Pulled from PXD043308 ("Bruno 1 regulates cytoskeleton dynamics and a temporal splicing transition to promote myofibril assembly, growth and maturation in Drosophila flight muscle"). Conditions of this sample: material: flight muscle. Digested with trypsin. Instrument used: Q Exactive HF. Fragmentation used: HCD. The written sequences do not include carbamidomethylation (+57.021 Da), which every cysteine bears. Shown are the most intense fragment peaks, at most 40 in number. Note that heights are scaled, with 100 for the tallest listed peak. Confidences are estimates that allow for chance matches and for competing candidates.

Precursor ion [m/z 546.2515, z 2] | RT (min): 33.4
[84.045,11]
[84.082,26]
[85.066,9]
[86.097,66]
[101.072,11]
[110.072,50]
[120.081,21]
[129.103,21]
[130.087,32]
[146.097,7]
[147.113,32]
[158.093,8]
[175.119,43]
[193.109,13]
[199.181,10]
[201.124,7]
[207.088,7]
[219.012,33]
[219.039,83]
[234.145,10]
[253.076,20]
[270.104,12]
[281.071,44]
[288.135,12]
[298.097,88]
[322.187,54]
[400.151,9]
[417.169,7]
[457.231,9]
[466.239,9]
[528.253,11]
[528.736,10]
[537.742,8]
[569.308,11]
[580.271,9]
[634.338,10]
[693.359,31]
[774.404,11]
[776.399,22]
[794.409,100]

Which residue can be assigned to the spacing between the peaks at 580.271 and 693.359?
The gap comes to 113.088. The residue that fits is leucine or isoleucine (L/I), residue mass 113.084.

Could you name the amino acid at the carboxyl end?
Arginine, symbol R.

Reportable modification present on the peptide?
Modifications to report: none.

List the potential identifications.
CHTIEEFR - 99%

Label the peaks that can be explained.
794.41 y_6, 298.10 b_2, 86.10 immonium L/I, 322.19 y_2, 110.07 immonium H, 175.12 y_1, 693.36 y_5, 776.40 y_6-H2O, 120.08 immonium F, 270.10 a_2, 84.05 immonium E-H2O, 580.27 y_4, 457.23 y_7-H2O 2+, 466.24 y_7 2+, 537.74 parent-NH3 2+, 158.09 y_1-NH3

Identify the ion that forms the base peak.
m/z 794.409 = y_6; the last 6 residues (TIEEFR), charge 1+.